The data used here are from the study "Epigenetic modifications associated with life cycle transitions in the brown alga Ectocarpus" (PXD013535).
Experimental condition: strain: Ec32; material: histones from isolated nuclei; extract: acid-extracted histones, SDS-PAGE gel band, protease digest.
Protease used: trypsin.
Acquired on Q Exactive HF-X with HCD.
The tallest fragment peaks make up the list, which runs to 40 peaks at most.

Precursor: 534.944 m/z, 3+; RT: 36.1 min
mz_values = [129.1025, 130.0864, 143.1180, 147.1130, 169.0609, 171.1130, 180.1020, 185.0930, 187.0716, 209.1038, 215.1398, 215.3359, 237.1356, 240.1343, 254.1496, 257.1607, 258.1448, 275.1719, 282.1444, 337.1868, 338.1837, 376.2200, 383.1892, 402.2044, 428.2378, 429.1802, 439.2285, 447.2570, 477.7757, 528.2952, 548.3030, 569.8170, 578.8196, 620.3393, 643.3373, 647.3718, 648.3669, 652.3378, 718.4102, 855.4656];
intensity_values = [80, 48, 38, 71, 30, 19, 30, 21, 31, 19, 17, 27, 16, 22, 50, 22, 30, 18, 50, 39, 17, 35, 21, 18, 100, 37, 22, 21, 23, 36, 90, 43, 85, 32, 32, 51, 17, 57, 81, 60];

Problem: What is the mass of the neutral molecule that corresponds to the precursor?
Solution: Applying (m/z − 1.00728) × 3 yields 1601.810 Da.

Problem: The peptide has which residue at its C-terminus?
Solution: Lysine, i.e. K.

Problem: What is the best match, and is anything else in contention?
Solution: {"EGLM[+15.9949]TTVHAVTATQK": "very high, 99%"}

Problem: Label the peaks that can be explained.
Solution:
m/z 428.2378: y8 2+
m/z 548.3030: y5
m/z 578.8196: y11 2+
m/z 718.4102: y7
m/z 129.1025: y1-H2O
m/z 147.1130: y1
m/z 855.4656: y8
m/z 652.3378: y12 2+
m/z 647.3718: y6
m/z 282.1444: b3-H2O
m/z 130.0864: y1-NH3
m/z 569.8170: y11-H2O 2+
m/z 143.1180: internal GL-CO
m/z 429.1802: b4-H2O
m/z 528.2952: y10 2+
m/z 376.2200: y3
m/z 620.3393: y12-CH4SO 2+
m/z 643.3373: y12-H2O 2+
m/z 187.0716: b2
m/z 169.0609: b2-H2O
m/z 258.1448: y2-NH3
m/z 180.1020: y3-NH3 2+
m/z 477.7757: y9 2+
m/z 257.1607: y2-H2O
m/z 439.2285: internal TTVH
m/z 447.2570: y4
m/z 209.1038: internal HA
m/z 171.1130: internal GL
m/z 275.1719: y2
m/z 338.1837: internal TVH
m/z 237.1356: internal VH

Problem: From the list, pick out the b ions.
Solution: b2.

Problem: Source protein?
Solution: glyceraldehyde-3-phosphate dehydrogenase (phosphorylating) (TPI/GAP, D7FP79), residues 423 to 437; the same sequence is also encoded elsewhere (other genes: 1).

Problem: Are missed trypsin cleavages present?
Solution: No, none.

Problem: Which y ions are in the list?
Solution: y1, y2, y3, y4, y5, y6, y7, y8, y9, y10, y11 and y12.